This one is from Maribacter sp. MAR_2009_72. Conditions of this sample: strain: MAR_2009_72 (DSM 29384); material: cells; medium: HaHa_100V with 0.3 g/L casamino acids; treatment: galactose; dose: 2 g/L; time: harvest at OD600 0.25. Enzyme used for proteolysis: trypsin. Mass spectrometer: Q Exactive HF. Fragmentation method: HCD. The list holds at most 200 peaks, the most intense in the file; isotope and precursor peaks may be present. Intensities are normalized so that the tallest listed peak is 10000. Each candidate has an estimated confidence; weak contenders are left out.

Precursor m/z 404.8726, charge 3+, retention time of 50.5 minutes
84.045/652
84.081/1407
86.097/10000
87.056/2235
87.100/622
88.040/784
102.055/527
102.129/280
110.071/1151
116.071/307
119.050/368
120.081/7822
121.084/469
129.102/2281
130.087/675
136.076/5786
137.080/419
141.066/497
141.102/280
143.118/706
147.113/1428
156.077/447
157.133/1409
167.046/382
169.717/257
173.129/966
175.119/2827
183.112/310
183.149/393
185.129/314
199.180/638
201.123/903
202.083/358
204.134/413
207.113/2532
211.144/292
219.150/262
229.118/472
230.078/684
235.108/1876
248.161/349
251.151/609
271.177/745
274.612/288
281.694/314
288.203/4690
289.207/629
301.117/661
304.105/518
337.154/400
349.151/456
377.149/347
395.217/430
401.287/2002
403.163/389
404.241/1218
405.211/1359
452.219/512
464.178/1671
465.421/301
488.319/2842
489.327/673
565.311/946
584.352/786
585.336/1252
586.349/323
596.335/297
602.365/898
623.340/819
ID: YANDFNSLIR [99%]
Modifications: none
Theoretical neutral mass: 1211.5935 Da
Explained intensity: 69%
Bond coverage: 8 of 9
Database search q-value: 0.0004
Residues the ladder does not order: Y1-A2
Peak labels:
y1 +R	175.119
y2 +I	288.203
y3 +L	401.287
y4 +S	488.319
y5 +N	602.365
b2 +YA	235.108
b3 +N	349.151
b4 +D	464.178
y2-NH3	271.177
y5-H2O	584.352
y5-NH3	585.336
a2	207.113
internal SL-CO	173.129
internal SL-H2O	183.112
internal SL	201.123
internal NS	202.083
internal ND	230.078
internal AND	301.117
internal NDF	377.149
imm L/I	86.097
imm N	87.056
imm D	88.040
imm F	120.081
imm Y	136.076
imm L/I iso1	87.100
imm F iso1	121.084
imm Y iso1	137.080
y2 iso1	289.207
y4 iso1	489.327